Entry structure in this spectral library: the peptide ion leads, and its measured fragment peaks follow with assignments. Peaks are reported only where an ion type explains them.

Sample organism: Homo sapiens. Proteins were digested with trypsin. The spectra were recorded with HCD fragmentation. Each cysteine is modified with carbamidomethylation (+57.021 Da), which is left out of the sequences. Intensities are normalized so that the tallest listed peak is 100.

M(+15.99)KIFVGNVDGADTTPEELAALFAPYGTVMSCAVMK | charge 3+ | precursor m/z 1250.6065
276.141[2](b2) 278.157[3](y2) 389.222[2](b3) 469.231[6](internal PEEL) 536.290[2](b4)
540.267[5](internal PEELA) 608.290[3](y5) 611.304[6](internal PEELAA) 635.359[5](b5) 649.303[2](internal PYGTVM)
672.312[10](y12++) 695.321[6](y6) 707.830[4](y13++) 826.364[8](y7) 905.494[3](b8)
910.924[6](b17++) 925.431[4](y8) 958.458[2](b18-H2O++) 958.959[2](b18-NH3++) 993.981[3](b19-H2O++)
994.481[4](b19-H2O++ iso1) 1002.985[8](b19++) 1020.519[4](b9) 1020.994[2](y19-H2O++) 1026.481[3](y9)
1029.504[4](b20-H2O++) 1038.505[12](b20++) 1066.471[5](y10-NH3) 1077.536[2](b10) 1083.500[9](y10)
1086.040[2](b21-H2O++) 1095.045[5](b21++) 1148.578[2](b11) 1160.075[2](b22-NH3++) 1168.583[2](b22++)
1246.557[4](y11) 1263.606[2](b12) 1325.606[4](y12-H2O) 1343.617[100](y12) 1364.650[2](b13)
1401.701[2](b14-CH4SO) 1402.704[2](b14-CH4SO iso1) 1414.654[34](y13) 1447.691[3](b14-H2O) 1465.700[12](b14)
1561.723[26](y14) 1674.808[8](y15) 1745.847[5](y16) 1816.883[3](y17)
How sure: 0.99

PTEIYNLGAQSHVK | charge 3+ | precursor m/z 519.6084
101.071[13](immonium Q) 102.055[13](immonium E) 110.072[26](immonium H) 129.066[7](internal GA) 129.102[36](y1-H2O)
130.086[27](y1-NH3) 136.076[78](immonium Y) 147.113[45](y1) 171.113[21](a2) 181.097[10](b2-H2O)
199.108[19](b2) 225.098[8](internal SH) 231.097[16](internal TE) 246.182[9](y2) 278.113[15](internal YN)
291.157[8](y5-NH3++) 310.140[19](b3-H2O) 324.166[8](internal SHV) 328.151[36](b3) 335.186[10](y6++)
363.698[14](y7++) 383.241[13](y3) 413.240[16](a4) 441.235[55](b4) 470.274[22](y4)
576.304[14](a5) 581.304[17](y5-NH3) 586.288[8](b5-H2O) 598.334[22](y5) 604.299[26](b5)
669.369[28](y6) 690.350[8](a6) 701.315[18](b6-NH3) 718.342[36](b6) 726.390[100](y7)
839.476[17](y8)
How sure: 0.99

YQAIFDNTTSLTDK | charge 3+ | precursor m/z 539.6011
101.071[5](immonium Q) 120.081[64](immonium F) 129.103[32](y1-H2O) 130.086[18](y1-NH3) 136.076[100](immonium Y)
147.113[40](y1) 157.134[29](internal AI-CO) 173.129[11](internal SL-CO) 185.129[16](internal AI) 187.143[6](internal LT-CO)
197.128[7](internal LT-H2O) 200.103[3](internal QA) 201.124[18](internal SL) 215.139[12](internal LT) 233.165[8](internal IF-CO)
235.107[5](internal FD-CO) 261.159[5](internal IF) 262.143[11](y2) 263.101[8](internal FD) 275.102[13](b2-NH3)
292.129[43](b2) 313.188[3](internal QAI) 363.168[27](b3) 377.145[3](internal FDN) 431.222[5](y8-H2O++)
476.271[13](y4) 562.266[3](y10-H2O++) 563.306[35](y5) 646.341[3](y6-H2O) 664.351[39](y6)
738.348[5](b6) 765.395[8](y7) 861.428[6](y8-H2O) 862.423[8](y8-NH3) 976.449[6](y9-H2O)
977.438[5](y9-NH3) 1123.515[5](b10-H2O) 1124.511[6](b10-H2O iso1)
How sure: 0.99